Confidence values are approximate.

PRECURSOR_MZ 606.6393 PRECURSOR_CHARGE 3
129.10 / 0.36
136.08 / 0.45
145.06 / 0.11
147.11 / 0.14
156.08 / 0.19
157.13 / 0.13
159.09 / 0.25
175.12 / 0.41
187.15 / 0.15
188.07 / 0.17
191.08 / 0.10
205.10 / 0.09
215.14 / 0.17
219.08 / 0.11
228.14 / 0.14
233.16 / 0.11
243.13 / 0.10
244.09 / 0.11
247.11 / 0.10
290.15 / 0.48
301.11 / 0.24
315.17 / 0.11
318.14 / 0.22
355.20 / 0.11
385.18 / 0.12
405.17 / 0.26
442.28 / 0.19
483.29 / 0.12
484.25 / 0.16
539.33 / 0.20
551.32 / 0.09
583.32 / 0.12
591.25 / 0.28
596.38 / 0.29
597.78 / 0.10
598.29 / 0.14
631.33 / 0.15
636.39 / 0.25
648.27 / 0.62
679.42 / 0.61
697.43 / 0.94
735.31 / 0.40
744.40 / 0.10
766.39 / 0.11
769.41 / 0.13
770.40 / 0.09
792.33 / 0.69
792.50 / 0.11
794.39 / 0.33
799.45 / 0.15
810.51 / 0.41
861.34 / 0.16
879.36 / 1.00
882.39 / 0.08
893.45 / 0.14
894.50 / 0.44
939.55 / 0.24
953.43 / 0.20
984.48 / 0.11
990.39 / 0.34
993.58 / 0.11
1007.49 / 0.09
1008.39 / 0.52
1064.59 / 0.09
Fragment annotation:
145.06 internal SG
159.09 imm W
175.12 y(1)
187.15 internal LT-CO
215.14 internal LT
243.13 internal IE
290.15 y(2)
355.20 internal PVSA
405.17 y(3)
483.29 b(5)
591.25 y(4)
596.38 b(6)
648.27 y(5)
679.42 b(7)-H2O
697.43 b(7)
735.31 y(6)
792.33 y(7)
792.50 b(8)-H2O
810.51 b(8)
861.34 y(8)-H2O
879.36 y(8)
939.55 b(9)
990.39 y(9)-H2O
1008.39 y(9)
Candidate: KPVSALTIESGSGWDDR, 0.99
Modified residues: none; Calculated mass: 1816.8955 Da; Explained intensity: 58%; Backbone bonds with an ion: 12 of 16; Measured neutral mass: 1816.896 Da

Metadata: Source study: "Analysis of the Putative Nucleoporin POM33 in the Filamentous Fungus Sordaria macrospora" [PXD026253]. The sample originates from Sordaria macrospora. Experimental condition: material: mycelium; medium: biomalt maize medium (BMM), liquid; time: 3 days growth; extract: anti-TagRFP-T pulldown, in-gel tryptic digest. The peptides come from proteins digested with trypsin. Acquired on Q Exactive HF. The software merged each recognised isotope cluster into one peak at charge 1.